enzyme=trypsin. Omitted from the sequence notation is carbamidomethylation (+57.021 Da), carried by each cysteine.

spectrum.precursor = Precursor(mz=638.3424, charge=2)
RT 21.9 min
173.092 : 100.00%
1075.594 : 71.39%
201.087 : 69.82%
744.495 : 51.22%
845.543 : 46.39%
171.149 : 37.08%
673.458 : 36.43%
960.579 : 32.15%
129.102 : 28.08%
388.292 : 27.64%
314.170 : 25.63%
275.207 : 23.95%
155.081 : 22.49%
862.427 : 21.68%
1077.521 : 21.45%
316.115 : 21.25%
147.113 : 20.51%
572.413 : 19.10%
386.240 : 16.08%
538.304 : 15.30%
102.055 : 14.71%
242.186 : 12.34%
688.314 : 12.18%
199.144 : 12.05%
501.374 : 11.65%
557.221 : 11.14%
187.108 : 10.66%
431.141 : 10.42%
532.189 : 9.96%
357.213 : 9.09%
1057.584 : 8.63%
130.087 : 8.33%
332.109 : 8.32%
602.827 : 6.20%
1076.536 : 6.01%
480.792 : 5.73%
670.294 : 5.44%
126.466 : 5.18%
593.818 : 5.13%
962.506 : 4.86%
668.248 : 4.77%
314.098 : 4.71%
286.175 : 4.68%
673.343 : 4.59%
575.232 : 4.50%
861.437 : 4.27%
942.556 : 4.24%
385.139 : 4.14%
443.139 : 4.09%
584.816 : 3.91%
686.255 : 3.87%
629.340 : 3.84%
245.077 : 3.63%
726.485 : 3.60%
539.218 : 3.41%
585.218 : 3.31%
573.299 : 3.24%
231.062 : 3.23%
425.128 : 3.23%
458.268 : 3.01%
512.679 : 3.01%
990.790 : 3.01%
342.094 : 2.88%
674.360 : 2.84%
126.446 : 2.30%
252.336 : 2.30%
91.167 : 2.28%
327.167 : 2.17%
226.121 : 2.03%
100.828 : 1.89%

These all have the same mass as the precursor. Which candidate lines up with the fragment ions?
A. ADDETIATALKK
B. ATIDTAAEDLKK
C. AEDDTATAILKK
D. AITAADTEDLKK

Selected: C, AEDDTATAILKK. Matches (b and y ions) = 8 for A, 7 for B, 17 for C and 6 for D.

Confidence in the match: 0.99
Matched peaks:
102.06	imm E
129.10	y1-H2O
130.09	y1-NH3
147.11	y1
173.09	a2
201.09	b2
231.06	internal DD
242.19	internal LK
245.08	internal ED
275.21	y2
286.18	internal TAI
314.10	internal DDT-H2O
316.12	b3
332.11	internal DDT
357.21	internal ATAI
388.29	y3
431.14	b4
480.79	y9++
501.37	y4
532.19	b5
538.30	y10++
572.41	y5
585.22	b6-H2O
593.82	y11-H2O++
602.83	y11++
629.34	p-H2O++
673.46	y6
686.26	b7-H2O
726.49	y7-H2O
744.50	y7
845.54	y8
942.56	y9-H2O
960.58	y9
1057.58	y10-H2O
1075.59	y10